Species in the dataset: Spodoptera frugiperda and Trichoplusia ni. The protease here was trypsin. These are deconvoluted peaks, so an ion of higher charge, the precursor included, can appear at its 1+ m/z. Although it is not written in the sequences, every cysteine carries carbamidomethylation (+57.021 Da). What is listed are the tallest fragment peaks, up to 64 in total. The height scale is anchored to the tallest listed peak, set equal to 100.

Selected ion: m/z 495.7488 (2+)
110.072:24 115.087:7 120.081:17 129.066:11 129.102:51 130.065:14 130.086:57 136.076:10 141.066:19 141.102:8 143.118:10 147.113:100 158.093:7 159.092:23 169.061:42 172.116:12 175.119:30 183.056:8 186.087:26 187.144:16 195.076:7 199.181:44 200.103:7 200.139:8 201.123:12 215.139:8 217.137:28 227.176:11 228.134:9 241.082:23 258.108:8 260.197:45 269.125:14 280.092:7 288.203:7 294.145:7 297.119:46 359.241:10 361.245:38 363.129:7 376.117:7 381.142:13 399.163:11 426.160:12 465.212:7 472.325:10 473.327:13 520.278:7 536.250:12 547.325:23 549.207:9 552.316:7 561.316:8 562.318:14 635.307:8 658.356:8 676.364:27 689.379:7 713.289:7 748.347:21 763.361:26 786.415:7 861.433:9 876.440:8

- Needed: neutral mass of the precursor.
  989.483 Da, obtained as 2 × (m/z − 1.00728).

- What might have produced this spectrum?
  EGQEWTIK (0.99)

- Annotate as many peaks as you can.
  129.102 -> y1-H2O, 130.086 -> y1-NH3, 147.113 -> y1, 159.092 -> immonium W, 169.061 -> b2-H2O, 260.197 -> y2, 297.119 -> b3-H2O, 361.245 -> y3, 426.160 -> b4-H2O, 547.325 -> y4, 658.356 -> y5-H2O, 676.364 -> y5, 713.289 -> b6-H2O, 786.415 -> y6-H2O

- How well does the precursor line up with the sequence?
  From the calculated m/z, 495.7482, an error of +1.2 ppm follows.